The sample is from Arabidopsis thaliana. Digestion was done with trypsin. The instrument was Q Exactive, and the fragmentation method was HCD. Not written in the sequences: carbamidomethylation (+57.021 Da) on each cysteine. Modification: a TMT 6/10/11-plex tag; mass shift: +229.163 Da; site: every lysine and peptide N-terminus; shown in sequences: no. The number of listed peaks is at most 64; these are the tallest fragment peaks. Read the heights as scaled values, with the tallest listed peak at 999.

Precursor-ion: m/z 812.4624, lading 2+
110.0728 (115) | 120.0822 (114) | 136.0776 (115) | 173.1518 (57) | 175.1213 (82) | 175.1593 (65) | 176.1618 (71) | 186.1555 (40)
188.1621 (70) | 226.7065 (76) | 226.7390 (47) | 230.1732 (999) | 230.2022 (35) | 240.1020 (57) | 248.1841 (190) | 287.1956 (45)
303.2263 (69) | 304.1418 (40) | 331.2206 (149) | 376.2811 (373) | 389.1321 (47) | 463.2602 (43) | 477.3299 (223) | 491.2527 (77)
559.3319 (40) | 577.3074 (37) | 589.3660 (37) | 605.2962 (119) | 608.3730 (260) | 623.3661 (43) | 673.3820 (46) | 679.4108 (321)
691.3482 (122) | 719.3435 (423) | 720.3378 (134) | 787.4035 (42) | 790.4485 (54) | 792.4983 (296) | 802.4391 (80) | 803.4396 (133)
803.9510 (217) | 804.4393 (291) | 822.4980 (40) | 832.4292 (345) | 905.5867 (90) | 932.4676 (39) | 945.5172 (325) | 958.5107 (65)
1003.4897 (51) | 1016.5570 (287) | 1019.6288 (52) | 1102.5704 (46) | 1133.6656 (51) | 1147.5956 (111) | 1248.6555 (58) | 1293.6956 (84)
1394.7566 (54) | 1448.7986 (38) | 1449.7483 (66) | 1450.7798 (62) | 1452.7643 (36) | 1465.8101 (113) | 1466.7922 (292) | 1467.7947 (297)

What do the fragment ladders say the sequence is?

The neutral mass calculated from the precursor m/z 812.4624 and charge 2+ is 1622.910 Da.

Reading the y ions from the C-terminus, with water plus a proton (19.018) as the start:
y1 376.2811: +357.2633 = K(+229.16)
y2 477.3299: +101.0488 = T
y3 608.3730: +131.0431 = M
y4 679.4108: +71.0378 = A
y5 792.4983: +113.0875 = L/I
y6 905.5867: +113.0884 = L/I
y7 1019.6288: +114.0421 = N
y8 1133.6656: +114.0368 = N
y9 1293.6956: +160.0300 = C(+57.02)
From: last y ion; to: whole peptide (MH+); difference: 330.22 = T with the terminal +229.16

b series, reading in from the N-terminus, initial value a proton (1.007):
b1 331.2206: +330.2133 = T with the terminal +229.16
b2 491.2527: +160.0321 = C(+57.02)
b3 605.2962: +114.0435 = N
b4 719.3435: +114.0473 = N
b5 832.4292: +113.0857 = L/I
b6 945.5172: +113.0880 = L/I
b7 1016.5570: +71.0398 = A
b8 1147.5956: +131.0386 = M
b9 1248.6555: +101.0599 = T
Final b -> MH+ less water: 357.25 = K(+229.16)

Matched to TCNNILAMTK, 1622.889 Da calc. The steps do not tell L from I, so the letters chosen there are not shown by the ladders.

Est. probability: 0.99
Assigned peaks: 376.2811 = y_1 | 477.3299 = y_2 | 608.3730 = y_3 | 679.4108 = y_4 | 792.4983 = y_5 | 905.5867 = y_6 | 1019.6288 = y_7 | 1133.6656 = y_8 | 1293.6956 = y_9 | 331.2206 = b_1 | 491.2527 = b_2 | 605.2962 = b_3 | 719.3435 = b_4 | 832.4292 = b_5 | 945.5172 = b_6 | 1016.5570 = b_7 | 1147.5956 = b_8 | 1248.6555 = b_9 | 303.2263 = a_1 | 463.2602 = a_2 | 577.3074 = a_3 | 691.3482 = a_4 | 804.4393 = a_5 | 803.9510 = precursor-NH3++ | 304.1418 = int. AMT | 389.1321 = int. CNN | 230.1732 = cleaved tag | 720.3378 = b_4 isotope